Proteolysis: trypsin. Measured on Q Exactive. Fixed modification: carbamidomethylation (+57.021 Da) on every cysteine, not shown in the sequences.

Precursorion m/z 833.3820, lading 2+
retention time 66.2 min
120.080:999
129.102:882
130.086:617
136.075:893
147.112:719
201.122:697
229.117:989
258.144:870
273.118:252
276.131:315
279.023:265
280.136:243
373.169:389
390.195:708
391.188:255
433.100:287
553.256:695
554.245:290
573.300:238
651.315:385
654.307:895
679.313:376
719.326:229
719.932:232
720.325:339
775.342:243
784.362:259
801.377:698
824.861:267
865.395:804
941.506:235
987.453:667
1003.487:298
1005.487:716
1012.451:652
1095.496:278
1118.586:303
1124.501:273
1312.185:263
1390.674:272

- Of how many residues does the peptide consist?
  Number of residues: 13.

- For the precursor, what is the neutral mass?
  1664.749 Da, which is the difference m/z − 1.00728 multiplied by 2.

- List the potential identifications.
  VEAQNHWFTYNEK
Confidence in the match: 0.99
Runners-up: none found

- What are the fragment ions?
  - imm(F), 120.08
- y1-H2O, 129.10
- y1-NH3, 130.09
- imm(Y), 136.08
- y1, 147.11
- a2, 201.12
- b2, 229.12
- y2-H2O, 258.14
- y3-NH3, 373.17
- y3, 390.20
- y4, 553.26
- y8-NH3^2, 554.25
- a6, 651.32
- y5, 654.31
- b6, 679.31
- y11^2, 719.33
- y12-NH3^2, 775.34
- y6-NH3, 784.36
- y6, 801.38
- precursor-NH3^2, 824.86
- b7, 865.40
- y7, 987.45
- b8, 1012.45
- b9-H2O, 1095.50
- y8, 1124.50

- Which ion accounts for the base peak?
  That's imm(F) at m/z 120.080, in other words the immonium ion of phenylalanine.

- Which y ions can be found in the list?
  y1, y3, y4, y5, y6, y7, y8 and y11.

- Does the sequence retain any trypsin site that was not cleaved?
  It has none.

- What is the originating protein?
  Proteasome subunit alpha type (MEDL_2383, A0A8S3PV36), residues 78 to 90.